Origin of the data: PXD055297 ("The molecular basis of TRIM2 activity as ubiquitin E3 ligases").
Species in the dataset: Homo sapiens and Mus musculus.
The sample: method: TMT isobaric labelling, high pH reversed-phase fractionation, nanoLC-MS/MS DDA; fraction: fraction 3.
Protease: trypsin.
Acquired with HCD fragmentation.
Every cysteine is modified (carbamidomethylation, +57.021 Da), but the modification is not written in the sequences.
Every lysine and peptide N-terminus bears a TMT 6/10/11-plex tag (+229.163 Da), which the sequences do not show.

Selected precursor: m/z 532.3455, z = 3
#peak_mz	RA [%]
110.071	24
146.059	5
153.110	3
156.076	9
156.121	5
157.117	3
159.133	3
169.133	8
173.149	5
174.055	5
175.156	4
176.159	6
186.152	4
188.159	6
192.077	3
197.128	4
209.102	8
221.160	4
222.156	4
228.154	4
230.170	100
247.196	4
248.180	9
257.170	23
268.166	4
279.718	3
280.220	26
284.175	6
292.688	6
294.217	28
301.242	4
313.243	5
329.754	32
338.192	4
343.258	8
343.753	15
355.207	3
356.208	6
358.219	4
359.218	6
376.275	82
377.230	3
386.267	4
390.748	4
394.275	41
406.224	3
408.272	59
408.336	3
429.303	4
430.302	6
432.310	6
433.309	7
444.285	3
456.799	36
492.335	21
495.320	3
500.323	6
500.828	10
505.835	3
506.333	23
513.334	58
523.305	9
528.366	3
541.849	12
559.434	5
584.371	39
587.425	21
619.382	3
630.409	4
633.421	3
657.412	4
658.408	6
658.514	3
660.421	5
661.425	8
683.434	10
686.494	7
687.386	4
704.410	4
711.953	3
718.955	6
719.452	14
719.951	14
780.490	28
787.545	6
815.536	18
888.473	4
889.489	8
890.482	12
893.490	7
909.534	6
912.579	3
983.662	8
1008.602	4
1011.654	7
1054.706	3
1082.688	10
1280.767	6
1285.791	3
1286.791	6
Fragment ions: 376.275 -> y(1); 513.334 -> y(2); 257.170 -> y(2)^2; 584.371 -> y(3); 292.688 -> y(3)^2; 683.434 -> y(4); 780.490 -> y(5); 390.748 -> y(5)^2; 909.534 -> y(6); 1008.602 -> y(7); 587.425 -> b(1); 294.217 -> b(1)^2; 686.494 -> b(2); 343.753 -> b(2)^2; 815.536 -> b(3); 408.272 -> b(3)^2; 456.799 -> b(4)^2; 1011.654 -> b(5); 506.333 -> b(5)^2; 1082.688 -> b(6); 541.849 -> b(6)^2; 495.320 -> y(2)-18; 284.175 -> y(3)-17^2; 559.434 -> a(1); 787.545 -> a(3); 983.662 -> a(5); 1054.706 -> a(6); 169.133 -> internal PV-28; 197.128 -> internal PV; 209.102 -> internal AH; 268.166 -> internal PVA; 110.071 -> imm H; 230.170 -> whole tag
Likeliest peptide: KVEPVAHK
Confidence: 0.99
Molecular formula: C65[13C]12H130N15[15N]3O17
Calculated mass: 1594.0175 Da
Share of listed intensity explained: 60%
Backbone bonds with an ion: 7 of 7
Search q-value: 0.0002
Protein's organism: Mus musculus
Observed mass: 1594.015 Da
Residues the ladder does not order: none